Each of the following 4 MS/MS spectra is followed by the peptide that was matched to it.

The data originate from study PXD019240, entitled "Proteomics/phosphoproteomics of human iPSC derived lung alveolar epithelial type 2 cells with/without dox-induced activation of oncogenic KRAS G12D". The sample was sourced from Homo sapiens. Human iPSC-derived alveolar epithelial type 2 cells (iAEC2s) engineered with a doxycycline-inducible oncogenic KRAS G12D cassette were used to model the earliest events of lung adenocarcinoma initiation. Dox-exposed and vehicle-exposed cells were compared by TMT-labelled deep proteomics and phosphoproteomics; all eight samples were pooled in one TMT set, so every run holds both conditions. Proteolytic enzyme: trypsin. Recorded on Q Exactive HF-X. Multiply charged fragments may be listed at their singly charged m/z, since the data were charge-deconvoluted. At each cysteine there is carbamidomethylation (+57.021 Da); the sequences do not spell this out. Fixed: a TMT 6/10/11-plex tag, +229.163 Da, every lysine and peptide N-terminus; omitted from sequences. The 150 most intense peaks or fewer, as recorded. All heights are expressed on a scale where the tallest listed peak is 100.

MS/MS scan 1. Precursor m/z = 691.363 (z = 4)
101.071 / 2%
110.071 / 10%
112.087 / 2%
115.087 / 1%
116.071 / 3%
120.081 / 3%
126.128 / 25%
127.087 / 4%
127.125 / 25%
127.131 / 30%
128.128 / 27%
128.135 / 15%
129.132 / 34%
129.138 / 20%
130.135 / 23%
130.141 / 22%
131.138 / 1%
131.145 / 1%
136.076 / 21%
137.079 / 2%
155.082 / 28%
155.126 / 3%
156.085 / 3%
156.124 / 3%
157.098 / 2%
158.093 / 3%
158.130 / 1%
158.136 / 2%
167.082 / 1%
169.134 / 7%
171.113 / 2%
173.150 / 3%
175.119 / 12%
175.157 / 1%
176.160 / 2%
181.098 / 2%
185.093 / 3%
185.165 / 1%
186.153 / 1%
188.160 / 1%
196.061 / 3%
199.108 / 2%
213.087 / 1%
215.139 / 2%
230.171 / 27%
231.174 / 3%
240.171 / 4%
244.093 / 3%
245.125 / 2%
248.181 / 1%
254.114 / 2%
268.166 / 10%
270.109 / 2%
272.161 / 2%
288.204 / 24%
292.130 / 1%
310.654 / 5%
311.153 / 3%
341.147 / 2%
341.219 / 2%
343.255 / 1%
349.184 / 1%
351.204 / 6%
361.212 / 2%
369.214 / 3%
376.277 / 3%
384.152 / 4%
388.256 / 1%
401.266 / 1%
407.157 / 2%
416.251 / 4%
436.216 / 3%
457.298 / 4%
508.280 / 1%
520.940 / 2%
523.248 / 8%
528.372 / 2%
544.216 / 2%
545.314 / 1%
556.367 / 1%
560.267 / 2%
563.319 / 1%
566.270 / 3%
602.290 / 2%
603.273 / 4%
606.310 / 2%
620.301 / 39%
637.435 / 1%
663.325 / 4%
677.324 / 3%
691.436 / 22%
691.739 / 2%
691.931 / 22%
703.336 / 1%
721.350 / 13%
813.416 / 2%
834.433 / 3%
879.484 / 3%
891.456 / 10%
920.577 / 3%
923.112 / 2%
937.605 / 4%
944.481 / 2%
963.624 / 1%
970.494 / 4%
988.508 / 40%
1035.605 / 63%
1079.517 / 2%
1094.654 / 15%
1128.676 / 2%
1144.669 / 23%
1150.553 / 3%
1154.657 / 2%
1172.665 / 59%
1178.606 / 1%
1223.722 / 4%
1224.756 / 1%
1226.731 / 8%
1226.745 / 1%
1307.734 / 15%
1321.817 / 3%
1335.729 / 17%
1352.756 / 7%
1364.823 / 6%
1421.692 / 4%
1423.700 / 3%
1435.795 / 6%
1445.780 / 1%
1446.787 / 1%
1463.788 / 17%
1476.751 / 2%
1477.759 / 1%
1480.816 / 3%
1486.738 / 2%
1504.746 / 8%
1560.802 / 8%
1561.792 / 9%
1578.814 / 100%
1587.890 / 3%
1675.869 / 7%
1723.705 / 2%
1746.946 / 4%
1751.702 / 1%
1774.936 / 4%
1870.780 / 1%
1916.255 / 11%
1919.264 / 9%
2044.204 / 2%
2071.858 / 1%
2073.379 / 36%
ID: WFKDHYQDPVPGITPSSSSR
Match probability: 0.99
Ion assignments:
- y1, 175.119
- y3, 349.184
- y4, 436.216
- y5, 523.248
- y6, 620.301
- y6++, 310.654
- y7, 721.350
- y8, 834.433
- y9, 891.456
- y10, 988.508
- b1, 416.251
- b2, 563.319
- b3, 920.577
- b4, 1035.605
- b5, 1172.665
- b6, 1335.729
- b7, 1463.788
- b8, 1578.814
- b9, 1675.869
- b10, 1774.936
- y1-NH3, 158.093
- y2-NH3, 245.125
- y6-H2O, 602.290
- y6-NH3, 603.273
- y7-H2O, 703.336
- y10-H2O, 970.494
- b2-H2O, 545.314
- b5-H2O, 1154.657
- b7-H2O, 1445.780
- b8-H2O, 1560.802
- b8-NH3, 1561.792
- a1, 388.256
- a5, 1144.669
- a6, 1307.734
- a7, 1435.795
- a10, 1746.946
- PG-CO internal, 127.087
- PG internal, 155.082
- PS-CO internal, 157.098
- PS-H2O internal, 167.082
- GI internal, 171.113
- TP-H2O internal, 181.098
- PS internal, 185.093
- TP internal, 199.108
- DP internal, 213.087
- IT internal, 215.139
- QD internal, 244.093
- PGI internal, 268.166
- GIT internal, 272.161
- YQ internal, 292.130
- QDP internal, 341.147
- PVPG internal, 351.204
- PGIT internal, 369.214
- YQD internal, 407.157
- DHYQ internal, 544.216
- imm Q, 101.071
- imm H, 110.071
- imm R-NH3, 112.087
- imm F, 120.081
- imm Y, 136.076
- cleaved tag, 230.171
- tag reporter, 126.128
- tag reporter, 127.125
- tag reporter, 127.131
- tag reporter, 128.128
- tag reporter, 128.135
- tag reporter, 129.132
- tag reporter, 129.138
- tag reporter, 130.135
- tag reporter, 130.141
- tag reporter, 131.138
- tag reporter, 131.145
- imm Y iso1, 137.079
- PG internal iso1, 156.085
- cleaved tag iso1, 231.174
- y6++ iso1, 311.153
- b7-H2O iso1, 1446.787

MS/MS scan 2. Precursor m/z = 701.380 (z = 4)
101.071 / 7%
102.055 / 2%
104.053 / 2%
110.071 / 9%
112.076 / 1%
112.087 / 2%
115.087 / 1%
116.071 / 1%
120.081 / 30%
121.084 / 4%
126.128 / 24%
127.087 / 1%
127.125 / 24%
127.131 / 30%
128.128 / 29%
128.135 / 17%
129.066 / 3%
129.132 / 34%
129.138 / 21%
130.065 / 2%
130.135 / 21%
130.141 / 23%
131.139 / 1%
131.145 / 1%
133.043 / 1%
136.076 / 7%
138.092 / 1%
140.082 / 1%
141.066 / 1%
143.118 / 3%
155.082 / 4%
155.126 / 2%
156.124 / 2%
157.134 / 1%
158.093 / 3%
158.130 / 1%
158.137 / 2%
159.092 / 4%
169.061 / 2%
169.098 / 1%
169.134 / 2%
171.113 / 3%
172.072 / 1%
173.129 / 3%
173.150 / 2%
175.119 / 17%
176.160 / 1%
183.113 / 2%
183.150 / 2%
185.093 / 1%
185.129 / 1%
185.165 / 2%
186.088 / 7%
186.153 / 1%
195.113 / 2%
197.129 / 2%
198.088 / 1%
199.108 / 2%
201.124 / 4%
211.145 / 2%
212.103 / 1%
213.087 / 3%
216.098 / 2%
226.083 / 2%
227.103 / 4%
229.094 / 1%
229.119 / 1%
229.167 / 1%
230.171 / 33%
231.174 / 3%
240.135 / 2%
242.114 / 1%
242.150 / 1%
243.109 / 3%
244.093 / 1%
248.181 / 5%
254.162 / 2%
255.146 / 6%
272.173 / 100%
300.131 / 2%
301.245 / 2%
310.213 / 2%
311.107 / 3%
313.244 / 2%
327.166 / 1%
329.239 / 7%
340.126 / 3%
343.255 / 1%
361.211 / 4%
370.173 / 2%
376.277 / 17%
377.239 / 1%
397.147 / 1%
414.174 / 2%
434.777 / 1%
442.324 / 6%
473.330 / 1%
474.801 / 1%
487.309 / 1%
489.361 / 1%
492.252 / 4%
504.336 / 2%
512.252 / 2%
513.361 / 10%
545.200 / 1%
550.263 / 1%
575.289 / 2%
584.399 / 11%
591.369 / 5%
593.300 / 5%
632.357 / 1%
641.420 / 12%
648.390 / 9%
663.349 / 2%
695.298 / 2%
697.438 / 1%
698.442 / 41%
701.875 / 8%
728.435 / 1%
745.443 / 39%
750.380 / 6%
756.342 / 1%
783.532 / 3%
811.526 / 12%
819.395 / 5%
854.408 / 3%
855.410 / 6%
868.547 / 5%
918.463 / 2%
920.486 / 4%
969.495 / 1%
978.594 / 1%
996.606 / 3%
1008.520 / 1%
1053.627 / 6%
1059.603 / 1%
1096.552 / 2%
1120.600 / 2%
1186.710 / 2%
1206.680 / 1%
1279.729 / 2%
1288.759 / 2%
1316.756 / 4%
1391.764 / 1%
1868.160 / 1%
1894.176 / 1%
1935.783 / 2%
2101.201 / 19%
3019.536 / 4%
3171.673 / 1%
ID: VLAAGGLGQGGGGGQSSVLSGISLYDPR
Match probability: 0.99
Ion assignments:
- y1, 175.119
- y2, 272.173
- y4, 550.263
- y5, 663.349
- y6, 750.380
- y8, 920.486
- y10, 1120.600
- b1, 329.239
- b2, 442.324
- b3, 513.361
- b4, 584.399
- b5, 641.420
- b6, 698.442
- b7, 811.526
- b8, 868.547
- b9, 996.606
- b10, 1053.627
- y1-NH3, 158.093
- y2-H2O, 254.162
- y2-NH3, 255.146
- y3-NH3, 370.173
- b9-H2O, 978.594
- b13-H2O, 1206.680
- b15-H2O, 1391.764
- a1, 301.245
- a7, 783.532
- AG internal, 129.066
- GL-CO internal, 143.118
- LA-CO internal, 157.134
- GL internal, 171.113
- GGG internal, 172.072
- LS-CO internal, 173.129
- LS-H2O internal, 183.113
- DP-CO internal, 185.093
- LA internal, 185.129
- GQ internal, 186.088
- QS-H2O internal, 198.088
- LS internal, 201.124
- DP internal, 213.087
- QS internal, 216.098
- GGGG internal, 229.094
- GQG internal, 243.109
- GQGG internal, 300.131
- imm Q, 101.071
- imm R-NH3, 112.087
- imm Y, 136.076
- cleaved tag, 230.171
- tag reporter, 126.128
- tag reporter, 127.125
- tag reporter, 127.131
- tag reporter, 128.128
- tag reporter, 128.135
- tag reporter, 129.132
- tag reporter, 129.138
- tag reporter, 130.135
- tag reporter, 130.141
- tag reporter, 131.139
- tag reporter, 131.145
- cleaved tag iso1, 231.174

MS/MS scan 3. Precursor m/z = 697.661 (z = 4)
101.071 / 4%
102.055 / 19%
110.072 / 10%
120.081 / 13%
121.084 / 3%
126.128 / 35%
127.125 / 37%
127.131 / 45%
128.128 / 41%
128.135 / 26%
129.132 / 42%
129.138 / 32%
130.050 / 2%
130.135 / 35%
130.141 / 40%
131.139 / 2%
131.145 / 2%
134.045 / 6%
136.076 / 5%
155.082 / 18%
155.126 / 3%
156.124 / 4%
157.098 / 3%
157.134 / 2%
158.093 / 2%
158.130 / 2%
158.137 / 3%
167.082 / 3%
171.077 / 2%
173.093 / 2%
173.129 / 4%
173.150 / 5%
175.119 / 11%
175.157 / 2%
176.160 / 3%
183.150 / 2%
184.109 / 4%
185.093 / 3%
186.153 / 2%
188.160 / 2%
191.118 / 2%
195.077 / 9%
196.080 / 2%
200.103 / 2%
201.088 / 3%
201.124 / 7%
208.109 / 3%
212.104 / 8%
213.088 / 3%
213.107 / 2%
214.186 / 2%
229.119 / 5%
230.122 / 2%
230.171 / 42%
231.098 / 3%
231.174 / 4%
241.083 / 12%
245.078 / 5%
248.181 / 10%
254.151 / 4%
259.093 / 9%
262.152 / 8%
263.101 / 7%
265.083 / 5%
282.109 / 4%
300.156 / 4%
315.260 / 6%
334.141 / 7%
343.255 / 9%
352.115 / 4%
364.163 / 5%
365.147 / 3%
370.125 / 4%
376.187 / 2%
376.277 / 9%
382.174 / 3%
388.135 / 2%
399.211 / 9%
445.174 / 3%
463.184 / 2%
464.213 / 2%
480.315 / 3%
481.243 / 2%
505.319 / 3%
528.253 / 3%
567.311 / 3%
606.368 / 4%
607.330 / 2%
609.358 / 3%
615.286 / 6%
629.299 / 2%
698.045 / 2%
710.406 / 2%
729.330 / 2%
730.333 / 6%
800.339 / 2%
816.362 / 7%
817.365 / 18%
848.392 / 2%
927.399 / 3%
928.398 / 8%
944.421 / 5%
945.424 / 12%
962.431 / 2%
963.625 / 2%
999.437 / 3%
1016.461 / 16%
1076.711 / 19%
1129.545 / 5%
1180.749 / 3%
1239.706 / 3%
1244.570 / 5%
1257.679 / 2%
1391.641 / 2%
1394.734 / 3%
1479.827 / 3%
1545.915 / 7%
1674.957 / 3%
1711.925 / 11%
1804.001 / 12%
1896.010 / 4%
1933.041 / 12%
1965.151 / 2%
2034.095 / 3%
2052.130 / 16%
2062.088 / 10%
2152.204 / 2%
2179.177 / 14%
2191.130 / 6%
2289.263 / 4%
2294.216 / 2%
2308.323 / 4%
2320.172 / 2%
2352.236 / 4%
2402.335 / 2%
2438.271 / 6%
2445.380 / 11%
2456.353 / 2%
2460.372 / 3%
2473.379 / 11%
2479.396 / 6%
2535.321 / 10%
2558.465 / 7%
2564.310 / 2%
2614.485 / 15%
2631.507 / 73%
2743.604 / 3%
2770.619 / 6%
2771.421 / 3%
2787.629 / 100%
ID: LHETLKQCQDLKTEK
Match probability: 0.90
Ion assignments:
- y1, 376.277
- y2, 505.319
- y3, 606.368
- y4, 963.625
- y5, 1076.711
- y8, 1479.827
- y10, 1965.151
- y13, 2308.323
- y14, 2445.380
- b1, 343.255
- b2, 480.315
- b3, 609.358
- b4, 710.406
- b6, 1180.749
- b10, 1711.925
- a1, 315.260
- parent, 2787.629
- imm Q, 101.071
- imm E, 102.055
- imm H, 110.072
- cleaved tag, 230.171
- tag reporter, 126.128
- tag reporter, 127.125
- tag reporter, 127.131
- tag reporter, 128.128
- tag reporter, 128.135
- tag reporter, 129.132
- tag reporter, 129.138
- tag reporter, 130.135
- tag reporter, 130.141
- tag reporter, 131.139
- tag reporter, 131.145
- cleaved tag iso1, 231.174

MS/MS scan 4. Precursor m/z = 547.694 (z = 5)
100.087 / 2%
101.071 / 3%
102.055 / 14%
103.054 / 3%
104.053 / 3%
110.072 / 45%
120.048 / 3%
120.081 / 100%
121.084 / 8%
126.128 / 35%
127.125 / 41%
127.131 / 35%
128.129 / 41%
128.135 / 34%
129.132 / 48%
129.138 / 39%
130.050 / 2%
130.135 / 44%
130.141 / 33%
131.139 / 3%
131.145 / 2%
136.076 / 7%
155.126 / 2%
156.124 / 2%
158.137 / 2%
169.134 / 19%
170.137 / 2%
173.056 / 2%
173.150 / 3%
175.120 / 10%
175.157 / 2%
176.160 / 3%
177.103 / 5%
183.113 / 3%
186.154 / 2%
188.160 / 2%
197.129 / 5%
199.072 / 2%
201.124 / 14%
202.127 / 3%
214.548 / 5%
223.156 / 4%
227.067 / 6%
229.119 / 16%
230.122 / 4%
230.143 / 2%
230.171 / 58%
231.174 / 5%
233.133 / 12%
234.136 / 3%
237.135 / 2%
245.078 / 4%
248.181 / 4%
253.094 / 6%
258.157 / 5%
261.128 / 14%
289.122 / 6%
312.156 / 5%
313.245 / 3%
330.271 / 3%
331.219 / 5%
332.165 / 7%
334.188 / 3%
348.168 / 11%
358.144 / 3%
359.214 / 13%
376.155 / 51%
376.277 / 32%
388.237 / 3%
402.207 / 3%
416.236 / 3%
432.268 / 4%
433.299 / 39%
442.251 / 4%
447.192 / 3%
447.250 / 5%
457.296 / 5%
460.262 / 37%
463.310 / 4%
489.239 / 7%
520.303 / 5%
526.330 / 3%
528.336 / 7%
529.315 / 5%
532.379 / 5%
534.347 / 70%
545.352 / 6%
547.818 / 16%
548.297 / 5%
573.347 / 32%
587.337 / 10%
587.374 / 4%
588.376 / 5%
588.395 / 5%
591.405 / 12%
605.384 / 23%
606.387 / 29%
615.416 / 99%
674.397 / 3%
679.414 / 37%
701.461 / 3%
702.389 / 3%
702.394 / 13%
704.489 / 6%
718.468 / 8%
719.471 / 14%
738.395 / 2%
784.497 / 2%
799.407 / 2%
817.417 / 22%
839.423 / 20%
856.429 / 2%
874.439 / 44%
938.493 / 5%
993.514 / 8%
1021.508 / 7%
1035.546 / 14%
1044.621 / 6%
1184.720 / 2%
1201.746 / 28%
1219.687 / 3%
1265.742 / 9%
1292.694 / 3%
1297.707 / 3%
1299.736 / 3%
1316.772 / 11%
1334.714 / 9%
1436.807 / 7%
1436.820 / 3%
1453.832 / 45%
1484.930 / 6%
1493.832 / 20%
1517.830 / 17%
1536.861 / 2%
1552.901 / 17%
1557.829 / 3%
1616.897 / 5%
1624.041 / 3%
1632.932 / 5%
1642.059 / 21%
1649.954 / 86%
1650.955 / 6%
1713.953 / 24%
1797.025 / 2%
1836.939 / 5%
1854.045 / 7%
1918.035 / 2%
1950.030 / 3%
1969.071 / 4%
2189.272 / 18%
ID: ETLEDGFPVHDGKGDM(ox)RK
Match probability: 0.99
Ion assignments:
- y1, 376.277
- y2, 532.379
- y3, 679.414
- y7, 1265.742
- y9, 1517.830
- y10, 1616.897
- y11, 1713.953
- y13, 1918.035
- b1, 359.214
- b2, 460.262
- b3, 573.347
- b4, 702.394
- b5, 817.417
- b6, 874.439
- b7, 1021.508
- y3-CH4SO, 615.416
- y7-CH4SO, 1201.746
- y8-CH4SO, 1316.772
- y9-CH4SO, 1453.832
- y10-CH4SO, 1552.901
- y11-CH4SO, 1649.954
- y12-CH4SO, 1797.025
- y13-CH4SO, 1854.045
- y14-CH4SO, 1969.071
- b2-H2O, 442.251
- b5-H2O, 799.407
- b6-H2O, 856.429
- a1, 331.219
- a2, 432.268
- a3, 545.352
- a4, 674.397
- a7, 993.514
- PVH internal, 334.188
- DGKG internal, 587.337
- imm E, 102.055
- imm M, 104.053
- imm H, 110.072
- imm F, 120.081
- cleaved tag, 230.171
- tag reporter, 126.128
- tag reporter, 127.125
- tag reporter, 127.131
- tag reporter, 128.129
- tag reporter, 128.135
- tag reporter, 129.132
- tag reporter, 129.138
- tag reporter, 130.135
- tag reporter, 130.141
- tag reporter, 131.139
- tag reporter, 131.145
- imm F iso1, 121.084
- cleaved tag iso1, 231.174
- y11-CH4SO iso1, 1650.955